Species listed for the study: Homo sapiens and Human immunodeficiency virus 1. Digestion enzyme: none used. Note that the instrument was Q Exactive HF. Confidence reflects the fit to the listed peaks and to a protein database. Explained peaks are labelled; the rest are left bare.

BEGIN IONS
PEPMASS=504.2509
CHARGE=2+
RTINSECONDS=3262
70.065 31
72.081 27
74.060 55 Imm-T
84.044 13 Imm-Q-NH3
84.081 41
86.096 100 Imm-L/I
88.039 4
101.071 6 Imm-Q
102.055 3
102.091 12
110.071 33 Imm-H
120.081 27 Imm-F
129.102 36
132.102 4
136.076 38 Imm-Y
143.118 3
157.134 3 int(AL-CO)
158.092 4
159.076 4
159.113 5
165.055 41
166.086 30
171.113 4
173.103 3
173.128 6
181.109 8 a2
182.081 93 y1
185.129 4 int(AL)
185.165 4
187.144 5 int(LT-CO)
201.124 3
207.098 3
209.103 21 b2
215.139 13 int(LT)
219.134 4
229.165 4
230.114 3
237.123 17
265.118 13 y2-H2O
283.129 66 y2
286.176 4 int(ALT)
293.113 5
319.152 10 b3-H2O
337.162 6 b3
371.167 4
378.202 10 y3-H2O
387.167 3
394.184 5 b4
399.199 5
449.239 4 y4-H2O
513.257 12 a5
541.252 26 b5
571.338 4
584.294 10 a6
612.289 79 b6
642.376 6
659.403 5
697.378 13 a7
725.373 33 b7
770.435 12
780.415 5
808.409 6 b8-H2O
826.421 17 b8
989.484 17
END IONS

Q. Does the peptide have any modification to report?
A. None to report.

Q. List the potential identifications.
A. HAQGFALTY (very strong)

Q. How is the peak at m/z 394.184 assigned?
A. m/z 394.184 is assigned as b4, that is, the first 4 residues (HAQG), charge 1+.